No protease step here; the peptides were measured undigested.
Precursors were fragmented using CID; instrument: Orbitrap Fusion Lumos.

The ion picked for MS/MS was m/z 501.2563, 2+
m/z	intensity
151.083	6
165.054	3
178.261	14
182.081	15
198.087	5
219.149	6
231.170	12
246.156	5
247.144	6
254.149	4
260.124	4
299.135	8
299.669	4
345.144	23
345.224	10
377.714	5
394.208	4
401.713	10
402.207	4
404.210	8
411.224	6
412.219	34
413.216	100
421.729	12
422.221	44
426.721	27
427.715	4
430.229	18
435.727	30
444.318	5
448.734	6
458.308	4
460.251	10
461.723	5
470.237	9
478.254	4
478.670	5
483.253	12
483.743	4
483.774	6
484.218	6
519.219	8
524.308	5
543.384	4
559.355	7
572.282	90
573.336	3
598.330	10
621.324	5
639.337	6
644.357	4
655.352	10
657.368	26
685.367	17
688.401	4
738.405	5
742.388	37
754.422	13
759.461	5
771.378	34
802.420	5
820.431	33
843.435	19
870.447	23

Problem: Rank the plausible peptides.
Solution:
- SATGLARYY (high)

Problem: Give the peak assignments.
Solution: 413.216 -> y7-H2O++, 572.282 -> y4, 422.221 -> y7++, 742.388 -> y6, 412.219 -> b5-H2O, 820.431 -> b8, 657.368 -> b7, 345.144 -> y2, 843.435 -> y7, 430.229 -> b5, 685.367 -> y5, 182.081 -> y1, 483.253 -> b6-H2O, 401.713 -> b8-H2O++, 299.135 -> b4-H2O, 448.734 -> y8-H2O++, 484.218 -> y3-NH3, 802.420 -> b8-H2O, 260.124 -> b3, 402.207 -> b8-NH3++

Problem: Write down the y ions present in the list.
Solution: y1, y2, y4, y5, y6 and y7.

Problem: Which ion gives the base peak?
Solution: m/z 413.216 is assigned as y7-H2O++, that is, the last 7 residues (TGLARYY), charge 2+ after loss of water.

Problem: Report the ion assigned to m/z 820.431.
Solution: At m/z 820.431: b8, corresponding to the first 8 residues (SATGLARY), charge 1+.